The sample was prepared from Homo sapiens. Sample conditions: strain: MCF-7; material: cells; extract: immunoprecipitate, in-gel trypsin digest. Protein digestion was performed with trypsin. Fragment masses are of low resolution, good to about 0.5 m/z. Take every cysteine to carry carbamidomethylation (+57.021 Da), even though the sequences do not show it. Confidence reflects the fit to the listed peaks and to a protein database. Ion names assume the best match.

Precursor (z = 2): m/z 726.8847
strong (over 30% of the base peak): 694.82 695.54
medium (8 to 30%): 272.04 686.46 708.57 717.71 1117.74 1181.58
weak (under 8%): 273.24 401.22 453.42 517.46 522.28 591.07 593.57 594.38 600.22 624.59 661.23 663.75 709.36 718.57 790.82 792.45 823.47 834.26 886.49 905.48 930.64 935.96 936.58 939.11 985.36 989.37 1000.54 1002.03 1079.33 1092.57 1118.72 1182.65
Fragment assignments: y2 = 272.04, y3 = 401.22, y5 = 661.23, p-H2O++ = 717.71, b7 = 792.45, y7-NH3 = 886.49, y8 = 1000.54, b10 = 1181.58, b10 isotope = 1182.65
Top hit: [Delta:H(2)C(2)]-VNGRPLEM[Oxidation]IEPR
Confidence in the match: 80%
Other candidates: another sequence or form (confidence 20%)
Precursor neutral mass: 1451.755 Da